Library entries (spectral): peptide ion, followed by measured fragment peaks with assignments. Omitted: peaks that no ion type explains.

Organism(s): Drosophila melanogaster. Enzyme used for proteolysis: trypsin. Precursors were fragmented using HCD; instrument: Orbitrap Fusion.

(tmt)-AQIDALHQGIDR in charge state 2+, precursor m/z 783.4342
x=158.093 y=5 <y1-NH3>
x=175.119 y=70 <y1>
x=230.170 y=68 <whole tag>
x=266.125 y=14 <internal HQ>
x=273.120 y=8 <y2-NH3>
x=273.213 y=27 <a1>
x=290.146 y=6 <y2>
x=299.172 y=4 <internal QGI>
x=301.207 y=46 <b1>
x=322.187 y=5 <internal ALH>
x=401.271 y=13 <a2>
x=414.198 y=4 <internal QGID>
x=429.266 y=54 <b2>
x=436.231 y=5 <internal LHQG>
x=460.252 y=17 <y4>
x=489.782 y=12 <b7++>
x=514.355 y=11 <a3>
x=542.350 y=14 <b3>
x=553.812 y=16 <b8++>
x=571.284 y=9 <y5-NH3>
x=582.323 y=20 <b9++>
x=588.311 y=13 <y5>
x=638.865 y=4 <b10++>
x=657.378 y=97 <b4>
x=696.379 y=10 <b11++>
x=700.420 y=5 <a5>
x=708.343 y=10 <y6-NH3>
x=725.370 y=22 <y6>
x=728.415 y=62 <b5>
x=774.429 y=11 <p-H2O++>
x=774.923 y=21 <p-NH3++>
x=813.504 y=13 <a6>
x=821.430 y=5 <y7-NH3>
x=838.454 y=12 <y7>
x=841.499 y=69 <b6>
x=892.464 y=5 <y8-NH3>
x=909.491 y=100 <y8>
x=950.564 y=8 <a7>
x=978.558 y=16 <b7>
x=1007.491 y=6 <y9-NH3>
x=1024.518 y=26 <y9>
x=1106.617 y=6 <b8>
x=1137.602 y=18 <y10>
x=1248.639 y=6 <y11-NH3>
x=1265.661 y=18 <y11>
x=1391.747 y=12 <b11>
Chance of being right: 99%